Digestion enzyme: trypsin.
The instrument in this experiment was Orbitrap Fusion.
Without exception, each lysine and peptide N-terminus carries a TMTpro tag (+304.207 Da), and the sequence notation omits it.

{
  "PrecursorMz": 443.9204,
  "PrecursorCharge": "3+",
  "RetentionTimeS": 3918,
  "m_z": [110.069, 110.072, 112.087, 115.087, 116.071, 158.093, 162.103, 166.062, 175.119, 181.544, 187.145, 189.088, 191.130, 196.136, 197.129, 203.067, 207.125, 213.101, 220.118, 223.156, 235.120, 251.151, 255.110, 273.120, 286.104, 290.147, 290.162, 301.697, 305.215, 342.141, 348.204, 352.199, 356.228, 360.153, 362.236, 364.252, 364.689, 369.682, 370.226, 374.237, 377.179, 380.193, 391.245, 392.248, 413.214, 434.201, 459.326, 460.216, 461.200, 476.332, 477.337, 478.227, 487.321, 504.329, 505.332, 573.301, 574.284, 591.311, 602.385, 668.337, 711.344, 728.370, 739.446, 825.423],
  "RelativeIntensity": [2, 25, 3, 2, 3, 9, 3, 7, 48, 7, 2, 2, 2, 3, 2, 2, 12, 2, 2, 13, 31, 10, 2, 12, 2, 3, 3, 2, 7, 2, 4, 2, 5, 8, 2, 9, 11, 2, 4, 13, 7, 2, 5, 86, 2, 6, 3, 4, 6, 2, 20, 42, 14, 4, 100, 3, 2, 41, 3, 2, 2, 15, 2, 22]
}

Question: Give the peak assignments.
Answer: 175.119: y1 +R | 290.147: y2 +D | 377.179: y3 +S | 478.227: y4 +T | 591.311: y5 +I | 728.370: y6 +H | 364.689: y6^2 | 825.423: y7 +P | 413.214: y7^2 | 392.248: b1 +S | 505.332: b2 +I | 602.385: b3 +P | 739.446: b4 +H | 370.226: b4^2 | 158.093: y1-17 | 273.120: y2-17 | 360.153: y3-17 | 460.216: y4-18 | 461.200: y4-17 | 573.301: y5-18 | 574.284: y5-17 | 711.344: y6-17 | 487.321: b2-18 | 364.252: a1 | 477.337: a2 | 189.088: internal-TS | 203.067: internal-SD | 207.125: internal-PH-28 | 223.156: internal-HI-28 | 235.120: internal-PH | 251.151: internal-HI | 348.204: internal-IPH | 352.199: internal-HIT | 110.072: Imm-H | 112.087: Imm-R-17 | 305.215: cleaved tag

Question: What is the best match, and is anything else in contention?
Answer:
1) SIPHITSDR: confident

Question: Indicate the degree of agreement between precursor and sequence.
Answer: Compared with the calculated m/z (443.9197), the error amounts to +1.6 ppm.